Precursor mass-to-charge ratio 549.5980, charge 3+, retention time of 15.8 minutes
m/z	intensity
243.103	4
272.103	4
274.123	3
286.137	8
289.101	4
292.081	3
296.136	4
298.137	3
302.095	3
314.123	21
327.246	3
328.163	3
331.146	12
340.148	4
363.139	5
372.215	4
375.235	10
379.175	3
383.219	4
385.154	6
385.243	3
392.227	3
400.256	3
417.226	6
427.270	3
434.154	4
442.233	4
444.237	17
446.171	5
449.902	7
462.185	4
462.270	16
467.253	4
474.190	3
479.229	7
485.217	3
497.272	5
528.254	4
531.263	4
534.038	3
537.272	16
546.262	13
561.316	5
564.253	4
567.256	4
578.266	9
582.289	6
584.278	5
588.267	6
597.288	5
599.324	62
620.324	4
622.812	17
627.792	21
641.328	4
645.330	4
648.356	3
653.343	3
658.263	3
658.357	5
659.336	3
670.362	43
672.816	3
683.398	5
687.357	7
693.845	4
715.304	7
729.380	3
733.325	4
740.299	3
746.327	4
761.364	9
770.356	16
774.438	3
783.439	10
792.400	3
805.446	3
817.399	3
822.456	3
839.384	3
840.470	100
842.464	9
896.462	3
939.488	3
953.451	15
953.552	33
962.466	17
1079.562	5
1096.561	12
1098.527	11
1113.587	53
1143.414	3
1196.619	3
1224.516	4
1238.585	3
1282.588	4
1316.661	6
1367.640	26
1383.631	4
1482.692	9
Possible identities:
#1 EMAAMC(cam)LGLAHSLSR 0.99
Modifications: carbamidomethylation on C6
Molecular formula: C67H115N21O21S3
Precursor error: -1.0 ppm
Intensity explained: 53%
Backbone bonds with an ion: 10 of 14
Species: Homo sapiens
Stretches of unproven order: E1-M2, L13-R15
Explained peaks:
  375.235 y3+
  462.270 y4+
  599.324 y5+
  670.362 y6+
  783.439 y7+
  392.227 y7++
  840.470 y8+
  953.552 y9+
  1113.587 y10+
  622.812 y11++
  693.845 y13++
  582.289 y5-NH3+
  653.343 y6-NH3+
  383.219 y7-H2O++
  822.456 y8-H2O+
  1096.561 y10-NH3+
  314.123 b3-H2O+
  385.154 b4-H2O+
  1367.640 b13-H2O+
  274.123 internal-C(cam)L
  296.136 internal-AHS
  331.146 internal-C(cam)LG
  434.154 internal-AAMC(cam)
  462.185 internal-MC(cam)LG

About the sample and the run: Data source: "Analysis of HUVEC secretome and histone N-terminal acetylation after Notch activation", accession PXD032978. Material from Homo sapiens was analysed. Conditioned medium acetone-precipitated, or histones extracted by kit; DTT/iodoacetamide, trypsin digestion, C18 stage-tip desalting; nanoElute C18 gradient 2-35% acetonitrile; timsTOF Pro DDA-PASEF positive mode. Protease: trypsin.